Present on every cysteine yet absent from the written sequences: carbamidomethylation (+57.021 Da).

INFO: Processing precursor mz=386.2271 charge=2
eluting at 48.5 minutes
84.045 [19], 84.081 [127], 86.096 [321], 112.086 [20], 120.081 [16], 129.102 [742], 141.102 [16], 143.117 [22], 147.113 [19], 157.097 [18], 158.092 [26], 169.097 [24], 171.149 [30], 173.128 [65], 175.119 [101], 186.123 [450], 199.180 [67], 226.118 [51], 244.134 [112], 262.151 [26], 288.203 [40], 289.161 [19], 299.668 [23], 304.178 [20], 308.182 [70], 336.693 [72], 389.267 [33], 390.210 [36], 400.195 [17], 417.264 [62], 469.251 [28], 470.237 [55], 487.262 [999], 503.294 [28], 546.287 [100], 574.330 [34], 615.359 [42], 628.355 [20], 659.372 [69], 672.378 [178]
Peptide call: VGKPQSR
Match confidence: very strong, 99%
Modified residues: none
Molecular formula: C32H58N12O10
Mass error: -0.3 ppm
Cleavages seen: 6 of 6
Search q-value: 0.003
Protein match: Glutamate and aspartate transporter subunit periplasmic-binding component of ABC superfamily (gltI, Q1LRE1)
Protein positions: 222-228
Protein's organism: Cupriavidus metallidurans
Neutral mass: 770.440 Da
Specificity: one end was not made by the enzyme
Assigned peaks:
84.045 [19] imm. Q-NH3, 84.081 [127] imm. K-NH3, 86.096 [321] unassigned, 112.086 [20] imm. R-NH3, 120.081 [16] unassigned, 129.102 [742] a2, 141.102 [16] unassigned, 143.117 [22] unassigned, 147.113 [19] unassigned, 157.097 [18] b2, 158.092 [26] y1-NH3, 169.097 [24] unassigned, 171.149 [30] unassigned, 173.128 [65] unassigned, 175.119 [101] y1, 186.123 [450] int GK, 199.180 [67] unassigned, 226.118 [51] int PQ, 244.134 [112] y4++, 262.151 [26] y2, 288.203 [40] unassigned, 289.161 [19] unassigned, 299.668 [23] y5-NH3++, 304.178 [20] unassigned, 308.182 [70] y5++, 336.693 [72] y6++, 389.267 [33] unassigned, 390.210 [36] y3, 400.195 [17] unassigned, 417.264 [62] unassigned, 469.251 [28] y4-H2O, 470.237 [55] y4-NH3, 487.262 [999] y4, 503.294 [28] unassigned, 546.287 [100] unassigned, 574.330 [34] unassigned, 615.359 [42] y5, 628.355 [20] unassigned, 659.372 [69] unassigned, 672.378 [178] y6

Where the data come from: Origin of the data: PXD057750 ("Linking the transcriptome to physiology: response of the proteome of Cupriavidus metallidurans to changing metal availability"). Organism(s): Cupriavidus metallidurans CH34. Sample details: medium: Tris-buffered mineral salt medium with sodium gluconate. Digest: trypsin. The fragmentation method was HCD, and the measurements were made on Orbitrap Exploris 480.